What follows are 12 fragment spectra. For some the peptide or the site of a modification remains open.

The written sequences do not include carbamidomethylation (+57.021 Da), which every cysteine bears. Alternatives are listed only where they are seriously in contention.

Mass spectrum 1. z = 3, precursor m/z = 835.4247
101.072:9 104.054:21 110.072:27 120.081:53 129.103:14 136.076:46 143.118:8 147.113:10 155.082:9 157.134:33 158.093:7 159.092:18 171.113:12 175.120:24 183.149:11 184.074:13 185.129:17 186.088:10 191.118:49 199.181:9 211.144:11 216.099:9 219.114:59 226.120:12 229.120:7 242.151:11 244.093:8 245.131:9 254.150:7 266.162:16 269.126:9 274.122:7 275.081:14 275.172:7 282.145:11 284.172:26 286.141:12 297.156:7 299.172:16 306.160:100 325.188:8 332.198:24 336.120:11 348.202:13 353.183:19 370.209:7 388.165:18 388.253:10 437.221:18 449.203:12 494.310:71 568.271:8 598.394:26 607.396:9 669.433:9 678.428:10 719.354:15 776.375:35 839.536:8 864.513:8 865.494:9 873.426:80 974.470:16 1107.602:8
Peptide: AFLLNCLYSQ[Deamidated]SVNEWAIPLHK (tentative) or AFLLNCLYSQSVNEWAIPLHK isolated at M+1 (speculative) or AFLLN[Deamidated]CLYSQSVNEWAIPLHK (speculative) or AFLLNCLYSQSVN[Deamidated]EWAIPLHK (speculative)
Fragment assignments under the best match: immonium H = 110.072, immonium F = 120.081, y1-H2O = 129.103, immonium Y = 136.076, y1 = 147.113, immonium W = 159.092, a2 = 191.118, b2 = 219.114, y2-H2O = 266.162, y2 = 284.172, b3 = 332.198, PLH internal = 348.202, LNC internal = 388.165, y4 = 494.310, y5 = 607.396, y6 = 678.428, b6 = 719.354, y7 = 864.513, y9 = 1107.602

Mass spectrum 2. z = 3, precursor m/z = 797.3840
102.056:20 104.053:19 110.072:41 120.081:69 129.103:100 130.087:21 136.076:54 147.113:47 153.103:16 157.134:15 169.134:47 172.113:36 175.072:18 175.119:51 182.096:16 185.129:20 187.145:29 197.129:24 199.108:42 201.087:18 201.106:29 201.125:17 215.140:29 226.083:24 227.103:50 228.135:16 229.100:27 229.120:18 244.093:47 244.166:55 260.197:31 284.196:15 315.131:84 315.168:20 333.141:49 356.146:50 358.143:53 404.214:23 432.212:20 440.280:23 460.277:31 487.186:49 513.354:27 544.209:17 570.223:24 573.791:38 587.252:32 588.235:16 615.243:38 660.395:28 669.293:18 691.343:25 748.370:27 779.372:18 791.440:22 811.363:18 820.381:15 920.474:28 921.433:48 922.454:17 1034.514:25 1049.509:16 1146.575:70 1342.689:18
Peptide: SSSAVPMEEGAPVPEEMTVAEIK isolated at M+2 (firm)
Modifications: none | Formula: C101H166N24O38S2 | Share of listed intensity explained: 49% | Residues the ladder does not order: S3-A4, P6-A11, P12-V13, T18-V19, A20-E21
Fragment assignments: immonium E = 102.056, immonium M = 104.053, y1-H2O = 129.103, y1-NH3 = 130.087, y1 = 147.113, b2 = 175.072, b3-H2O = 244.093, y2 = 260.197, b4-H2O = 315.131, b4 = 333.141, PEE internal = 356.146, PME internal = 358.143, a5 = 404.214, b5 = 432.212, y4 = 460.277, PMEE internal = 487.186, PMEEG internal = 544.209, y10²⁺ = 573.791, PEEMT internal = 588.235, PMEEGA internal = 615.243, y6 = 660.395, y7 = 791.440, y8 = 920.474, y17-H2O²⁺ = 921.433, y9 = 1049.509, y10 = 1146.575, y12 = 1342.689

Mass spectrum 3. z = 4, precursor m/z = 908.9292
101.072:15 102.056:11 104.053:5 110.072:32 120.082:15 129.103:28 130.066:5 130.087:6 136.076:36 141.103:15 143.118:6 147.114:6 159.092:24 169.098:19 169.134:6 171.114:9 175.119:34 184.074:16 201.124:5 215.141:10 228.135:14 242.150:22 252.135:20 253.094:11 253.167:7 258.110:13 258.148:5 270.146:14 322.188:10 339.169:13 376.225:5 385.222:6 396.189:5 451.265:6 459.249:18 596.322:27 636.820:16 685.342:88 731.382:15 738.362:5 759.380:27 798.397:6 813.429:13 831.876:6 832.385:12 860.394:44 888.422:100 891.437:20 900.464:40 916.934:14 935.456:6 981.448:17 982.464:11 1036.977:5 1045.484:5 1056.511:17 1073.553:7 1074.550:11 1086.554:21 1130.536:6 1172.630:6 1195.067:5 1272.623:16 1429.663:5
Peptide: IRDPNYEPATSGAGLQEIGGMSDWWSKPEHFR isolated at M+1 (firm)
Modifications: none | Formula: C161H235N45O50S | Share of listed intensity explained: 82% | Residues the ladder does not order: I1-D3, P4-N5, P8-A9, T10-A13, G20-D23, P28-E29
Fragment assignments: immonium Q = 101.072, immonium E = 102.056, immonium M = 104.053, immonium H = 110.072, immonium F = 120.082, immonium Y = 136.076, PA-CO internal = 141.103, GL-CO internal = 143.118, immonium W = 159.092, PA internal = 169.098, GL internal = 171.114, y1 = 175.119, IGG internal = 228.135, LQ internal = 242.150, PAT-H2O internal = 252.135, b2-NH3 = 253.167, QE internal = 258.110, PAT internal = 270.146, y2 = 322.188, b3 = 385.222, y3 = 459.249, b5 = 596.322, y9²⁺ = 636.820, y5 = 685.342, a6 = 731.382, b6 = 759.380, y6 = 813.429, y13²⁺ = 831.876, y13²⁺ iso1 = 832.385, y14²⁺ = 860.394, b7 = 888.422, b17-H2O²⁺ = 891.437, y7 = 900.464, y15²⁺ = 916.934, y16²⁺ = 981.448, y17-NH3²⁺ = 1036.977, y17²⁺ = 1045.484, b9 = 1056.511, y8 = 1086.554, y19²⁺ = 1130.536, y9 = 1272.623, b14 = 1429.663

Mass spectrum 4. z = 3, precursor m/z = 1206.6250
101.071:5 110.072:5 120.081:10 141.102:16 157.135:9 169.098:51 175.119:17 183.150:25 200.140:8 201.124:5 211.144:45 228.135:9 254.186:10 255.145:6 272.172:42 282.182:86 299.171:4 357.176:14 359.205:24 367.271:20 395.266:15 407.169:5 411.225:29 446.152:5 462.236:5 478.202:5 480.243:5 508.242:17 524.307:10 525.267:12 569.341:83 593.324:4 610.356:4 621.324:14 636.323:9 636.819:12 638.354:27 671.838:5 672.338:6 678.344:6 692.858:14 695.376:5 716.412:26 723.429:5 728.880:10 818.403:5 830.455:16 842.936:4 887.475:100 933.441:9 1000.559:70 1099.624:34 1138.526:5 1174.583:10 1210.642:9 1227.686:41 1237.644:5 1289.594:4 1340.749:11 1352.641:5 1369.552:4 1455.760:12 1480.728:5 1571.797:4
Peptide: IPAIENLGVAGPHDAIDFTDNDIQVLGNFPLSPR isolated at M+2 (good)
Modifications: none | Formula: C162H251N43O51 | Share of listed intensity explained: 83% | Residues the ladder does not order: I1-P2, L7-D14, I16-T19, D20-I23, P30-L31
Fragment assignments: immonium Q = 101.071, immonium H = 110.072, immonium F = 120.081, PA-CO internal = 141.102, PA internal = 169.098, y1 = 175.119, a2 = 183.150, LS internal = 201.124, b2 = 211.144, y4-NH3²⁺ = 228.135, a3 = 254.186, y2-NH3 = 255.145, y2 = 272.172, b3 = 282.182, IEN internal = 357.176, y3 = 359.205, a4 = 367.271, b4 = 395.266, GPHD internal = 407.169, PAIE internal = 411.225, TDND internal = 446.152, b5 = 524.307, PAIEN internal = 525.267, y5 = 569.341, a6 = 610.356, b6-NH3 = 621.324, b6 = 638.354, b14²⁺ = 692.858, y6 = 716.412, y7 = 830.455, y15²⁺ = 842.936, y8 = 887.475, y9 = 1000.559, y10 = 1099.624, y11 = 1227.686, b15 = 1455.760

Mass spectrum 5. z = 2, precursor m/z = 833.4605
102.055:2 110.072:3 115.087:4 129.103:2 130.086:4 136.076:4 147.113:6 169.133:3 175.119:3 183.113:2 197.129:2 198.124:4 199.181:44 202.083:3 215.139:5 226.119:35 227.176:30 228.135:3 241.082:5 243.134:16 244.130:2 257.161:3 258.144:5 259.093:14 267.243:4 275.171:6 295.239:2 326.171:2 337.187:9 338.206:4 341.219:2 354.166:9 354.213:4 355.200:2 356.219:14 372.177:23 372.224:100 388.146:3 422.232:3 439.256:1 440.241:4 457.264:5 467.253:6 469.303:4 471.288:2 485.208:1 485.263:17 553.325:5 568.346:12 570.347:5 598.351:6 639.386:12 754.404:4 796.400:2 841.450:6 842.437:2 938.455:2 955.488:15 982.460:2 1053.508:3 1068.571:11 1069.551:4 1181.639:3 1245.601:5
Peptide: LLEELLNSDAPVPQK (firm)
Modifications: none | Formula: C74H124N18O25 | Share of listed intensity explained: 87% | Peptide ends: one end was not made by the enzyme | Residues the ladder does not order: none
Fragment assignments: immonium E = 102.055, y1-H2O = 129.103, y1-NH3 = 130.086, y1 = 147.113, PV-CO internal = 169.133, PV internal = 197.129, PQ-CO internal = 198.124, a2 = 199.181, NS internal = 202.083, LE-CO internal = 215.139, PQ internal = 226.119, b2 = 227.176, LN internal = 228.135, EE-H2O internal = 241.082, LE internal = 243.134, y2-H2O = 257.161, y2-NH3 = 258.144, EE internal = 259.093, y2 = 275.171, b3-H2O = 338.206, LLN internal = 341.219, LEE-H2O internal = 354.166, y3-H2O = 354.213, y3-NH3 = 355.200, b3 = 356.219, LEE internal = 372.177, y3 = 372.224, NSDA internal = 388.146, a4 = 457.264, b4-H2O = 467.253, y4 = 471.288, b4 = 485.263, y5 = 568.346, a5 = 570.347, b5 = 598.351, y6 = 639.386, y7 = 754.404, y8 = 841.450, y9-NH3 = 938.455, y9 = 955.488, y10 = 1068.571, y11 = 1181.639

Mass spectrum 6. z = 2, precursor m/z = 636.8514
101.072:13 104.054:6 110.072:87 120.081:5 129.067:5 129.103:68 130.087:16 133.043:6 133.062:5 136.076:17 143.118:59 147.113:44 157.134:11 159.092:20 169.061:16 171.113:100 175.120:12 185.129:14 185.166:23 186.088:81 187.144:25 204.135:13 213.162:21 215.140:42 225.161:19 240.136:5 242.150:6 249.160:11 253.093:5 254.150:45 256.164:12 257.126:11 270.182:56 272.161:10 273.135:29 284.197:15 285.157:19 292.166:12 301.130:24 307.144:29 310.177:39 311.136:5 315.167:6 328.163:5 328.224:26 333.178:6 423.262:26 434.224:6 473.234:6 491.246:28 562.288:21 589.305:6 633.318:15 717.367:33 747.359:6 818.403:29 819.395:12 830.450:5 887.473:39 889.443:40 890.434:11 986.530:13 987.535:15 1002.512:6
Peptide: AVVLAANAAGTEGK isolated at M+1 (firm)
Modifications: none | Formula: C54H94N16O19 | Share of listed intensity explained: 40% | Residues the ladder does not order: A1-V2
Fragment assignments: y1-H2O = 129.103, y1-NH3 = 130.087, a2 = 143.118, y1 = 147.113, b2 = 171.113, y2 = 204.135, LAA internal = 256.164, AAN internal = 257.126, b3 = 270.182, VLA internal = 284.197, y3-H2O = 315.167, AANA internal = 328.163, y3 = 333.178, y4 = 434.224, y5-H2O = 473.234, y5 = 491.246, y6 = 562.288, y7 = 633.318, y8 = 747.359, y9 = 818.403, y10 = 889.443, y11 = 1002.512

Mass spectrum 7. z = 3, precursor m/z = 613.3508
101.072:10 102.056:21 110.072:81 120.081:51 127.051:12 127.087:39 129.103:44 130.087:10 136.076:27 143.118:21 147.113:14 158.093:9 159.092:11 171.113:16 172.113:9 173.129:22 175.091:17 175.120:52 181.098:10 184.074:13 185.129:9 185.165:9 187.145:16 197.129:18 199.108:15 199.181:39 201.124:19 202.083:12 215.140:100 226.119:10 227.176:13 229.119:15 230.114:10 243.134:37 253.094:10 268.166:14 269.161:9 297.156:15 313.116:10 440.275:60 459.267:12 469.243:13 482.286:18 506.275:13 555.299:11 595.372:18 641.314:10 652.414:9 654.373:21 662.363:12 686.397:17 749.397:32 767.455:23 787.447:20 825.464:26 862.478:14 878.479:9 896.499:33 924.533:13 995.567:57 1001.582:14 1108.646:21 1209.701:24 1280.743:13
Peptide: LEGGSLATIVEIVDHKR isolated at M+1 (good)
Modifications: none | Formula: C80H137N23O26 | Share of listed intensity explained: 50% | Residues the ladder does not order: G3-L6, H15-K16
Fragment assignments: immonium E = 102.056, immonium H = 110.072, y1-NH3 = 158.093, SL-CO internal = 173.129, y1 = 175.120, GGS-H2O internal = 184.074, LA internal = 185.129, SL internal = 201.124, GGS internal = 202.083, a2 = 215.140, VE internal = 229.119, b2 = 243.134, DH internal = 253.094, y3 = 440.275, y4 = 555.299, y5 = 654.373, y6 = 767.455, y16²⁺ = 862.478, y7-H2O = 878.479, y7 = 896.499, y8 = 995.567, y9 = 1108.646, y10 = 1209.701, y11 = 1280.743

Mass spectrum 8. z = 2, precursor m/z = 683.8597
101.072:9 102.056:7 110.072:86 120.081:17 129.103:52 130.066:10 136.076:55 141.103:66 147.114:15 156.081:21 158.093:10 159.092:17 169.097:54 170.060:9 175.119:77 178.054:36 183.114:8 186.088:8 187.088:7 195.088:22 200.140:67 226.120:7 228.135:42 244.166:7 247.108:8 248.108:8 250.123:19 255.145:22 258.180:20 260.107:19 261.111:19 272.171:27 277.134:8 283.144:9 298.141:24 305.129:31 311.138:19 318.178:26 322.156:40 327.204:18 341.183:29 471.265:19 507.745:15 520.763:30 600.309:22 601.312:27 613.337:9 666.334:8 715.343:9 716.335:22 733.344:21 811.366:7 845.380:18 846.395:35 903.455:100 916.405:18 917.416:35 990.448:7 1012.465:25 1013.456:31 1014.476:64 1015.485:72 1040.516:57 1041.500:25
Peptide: NLVHGLTANEE[Methyl]R (fair) or NLVHGLTANE[Methyl]ER (speculative)
Fragment assignments under the best match: immonium E = 102.056, immonium H = 110.072, y1-NH3 = 158.093, y1 = 175.119, a2 = 200.140, b2 = 228.135, y2 = 318.178, b3 = 327.204, y9²⁺ = 520.763, y6-H2O = 715.343, y6 = 733.344, y8 = 903.455, y9 = 1040.516

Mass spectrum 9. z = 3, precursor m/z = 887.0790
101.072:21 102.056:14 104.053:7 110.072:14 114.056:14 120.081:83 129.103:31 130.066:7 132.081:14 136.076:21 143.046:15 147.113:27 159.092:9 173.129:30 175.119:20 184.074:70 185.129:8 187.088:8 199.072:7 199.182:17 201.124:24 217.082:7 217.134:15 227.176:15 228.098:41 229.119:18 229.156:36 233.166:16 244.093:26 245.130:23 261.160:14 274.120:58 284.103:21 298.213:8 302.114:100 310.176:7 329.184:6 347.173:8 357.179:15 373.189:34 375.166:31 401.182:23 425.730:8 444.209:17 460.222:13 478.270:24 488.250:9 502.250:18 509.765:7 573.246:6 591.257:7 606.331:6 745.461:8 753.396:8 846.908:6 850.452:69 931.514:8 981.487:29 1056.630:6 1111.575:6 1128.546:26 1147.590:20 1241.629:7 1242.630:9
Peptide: DWVESDTDDQ[Deamidated]LLLFMPFQSMLK (tentative) or DWVESDTDDQLLLFMPFQSMLK isolated at M+1 (speculative)
Fragment assignments under the best match: immonium Q = 101.072, immonium E = 102.056, immonium M = 104.053, immonium F = 120.081, y1-H2O = 129.103, y1 = 147.113, immonium W = 159.092, ES-H2O internal = 199.072, LL-CO internal = 199.182, VE-CO internal = 201.124, ES internal = 217.082, PF-CO internal = 217.134, LL internal = 227.176, VE internal = 229.119, LF-CO internal = 233.166, PF internal = 245.130, LF internal = 261.160, a2 = 274.120, b2-H2O = 284.103, b2 = 302.114, a3 = 373.189, b3 = 401.182, y7²⁺ = 425.730, PFQS internal = 460.222, y4 = 478.270, PFQSM internal = 591.257, y5 = 606.331, y6 = 753.396, y7 = 850.452, y8 = 981.487, y9 = 1128.546, y10 = 1241.629, y10 iso1 = 1242.630

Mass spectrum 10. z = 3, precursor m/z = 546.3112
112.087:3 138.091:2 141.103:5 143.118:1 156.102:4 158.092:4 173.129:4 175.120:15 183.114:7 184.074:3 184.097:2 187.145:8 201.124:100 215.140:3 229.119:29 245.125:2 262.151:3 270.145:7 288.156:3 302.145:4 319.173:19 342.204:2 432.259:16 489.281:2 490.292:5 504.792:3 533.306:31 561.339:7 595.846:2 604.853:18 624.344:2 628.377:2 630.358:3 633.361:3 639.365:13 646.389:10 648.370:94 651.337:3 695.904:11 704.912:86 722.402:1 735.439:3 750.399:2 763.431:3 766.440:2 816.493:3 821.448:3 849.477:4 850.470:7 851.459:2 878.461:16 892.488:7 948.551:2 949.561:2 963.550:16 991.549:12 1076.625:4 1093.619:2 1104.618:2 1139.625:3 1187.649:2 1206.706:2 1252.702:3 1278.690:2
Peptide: unidentified

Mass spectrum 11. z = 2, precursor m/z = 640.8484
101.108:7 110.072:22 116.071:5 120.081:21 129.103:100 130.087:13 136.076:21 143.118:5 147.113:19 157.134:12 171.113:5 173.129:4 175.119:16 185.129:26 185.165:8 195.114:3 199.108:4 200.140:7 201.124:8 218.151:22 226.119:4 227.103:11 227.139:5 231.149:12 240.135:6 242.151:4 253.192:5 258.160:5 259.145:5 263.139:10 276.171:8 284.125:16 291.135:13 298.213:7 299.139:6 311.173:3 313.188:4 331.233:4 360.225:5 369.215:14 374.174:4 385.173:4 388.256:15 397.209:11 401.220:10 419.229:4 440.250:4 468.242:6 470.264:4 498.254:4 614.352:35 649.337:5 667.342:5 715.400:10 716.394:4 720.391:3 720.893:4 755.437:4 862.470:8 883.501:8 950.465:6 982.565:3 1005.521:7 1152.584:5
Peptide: KFE[Methyl]FTPEGIAK (good)
Modifications: methylation on E3 | Formula: C61H93N13O17 | Share of listed intensity explained: 56% | Residues the ladder does not order: P6-E7
Fragment assignments: a1 = 101.108, immonium F = 120.081, y1-H2O = 129.103, y1-NH3 = 130.087, y1 = 147.113, y2-H2O = 200.140, y2-NH3 = 201.124, y2 = 218.151, GIA internal = 242.151, b2-H2O = 258.160, b2-NH3 = 259.145, b2 = 276.171, PEG internal = 284.125, y3 = 331.233, TPEG internal = 385.173, y4 = 388.256, PEGI internal = 397.209, b3-H2O = 401.220, b3 = 419.229, y6 = 614.352, b5-H2O = 649.337, b5 = 667.342, y7 = 715.400, y8 = 862.470, b8 = 950.465, y9 = 1005.521, y10 = 1152.584

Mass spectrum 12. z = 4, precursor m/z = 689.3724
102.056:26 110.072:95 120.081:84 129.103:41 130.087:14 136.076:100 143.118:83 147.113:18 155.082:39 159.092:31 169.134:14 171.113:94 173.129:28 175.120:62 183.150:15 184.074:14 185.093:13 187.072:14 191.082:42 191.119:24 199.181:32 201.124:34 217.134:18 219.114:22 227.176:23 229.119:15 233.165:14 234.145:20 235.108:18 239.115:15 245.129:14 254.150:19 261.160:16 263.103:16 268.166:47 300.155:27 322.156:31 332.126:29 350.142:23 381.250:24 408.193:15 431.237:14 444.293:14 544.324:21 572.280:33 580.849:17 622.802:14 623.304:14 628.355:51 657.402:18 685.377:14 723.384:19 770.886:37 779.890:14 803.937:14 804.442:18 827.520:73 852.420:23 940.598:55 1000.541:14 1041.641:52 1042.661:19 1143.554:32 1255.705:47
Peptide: VAVTTGSGLHDHTVAEHTLGLLLNAAR isolated at M+1 (good)
Modifications: none | Formula: C119H197N37O38 | Share of listed intensity explained: 33% | Residues the ladder does not order: V1-A2, V3-H17, G20-L21, N24-A26
Fragment assignments: immonium E = 102.056, immonium H = 110.072, a2 = 143.118, b2 = 171.113, y1 = 175.120, VAE internal = 300.155, y4 = 431.237, y5 = 544.324, y11-H2O²⁺ = 580.849, y6 = 657.402, y8 = 827.520, y9 = 940.598, y10 = 1041.641

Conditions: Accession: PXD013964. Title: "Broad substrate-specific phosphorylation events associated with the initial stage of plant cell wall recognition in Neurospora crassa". The sample material stems from Neurospora crassa. Experimental condition: strain: FGSC 2489; genotype: wild type; medium: Vogel's salts, pre-grown on 2% sucrose; treatment: cellobiose; dose: 0.5%; time: 2 minute. Proteolysis: trypsin. Spectra were acquired on Q Exactive.